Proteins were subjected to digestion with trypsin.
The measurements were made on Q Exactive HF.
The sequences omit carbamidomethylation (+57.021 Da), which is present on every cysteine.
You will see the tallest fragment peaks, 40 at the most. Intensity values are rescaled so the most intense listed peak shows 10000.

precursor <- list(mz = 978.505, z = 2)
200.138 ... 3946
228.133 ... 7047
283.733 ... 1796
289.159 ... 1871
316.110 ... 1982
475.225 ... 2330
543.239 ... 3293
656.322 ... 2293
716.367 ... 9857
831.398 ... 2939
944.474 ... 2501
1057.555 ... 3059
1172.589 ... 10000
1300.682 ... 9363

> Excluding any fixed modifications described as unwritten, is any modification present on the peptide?
No, there is none to report.

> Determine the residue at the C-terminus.
Arginine [R].

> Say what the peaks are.
1172.589 is y11, 716.367 is y7, 1300.682 is y12, 228.133 is b2, 200.138 is a2, 543.239 is b5, 1057.555 is y10, 831.398 is y8, 944.474 is y9, 475.225 is y5, 656.322 is b6, 316.110 is int. ADE, 289.159 is y3

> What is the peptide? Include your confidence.
NLADEIKDLLDQLGEGGR [99%]

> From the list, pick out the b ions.
b2, b5 and b6.

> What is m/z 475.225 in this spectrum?
Peak m/z 475.225 -> y5: the last 5 residues (GEGGR), charge 1+.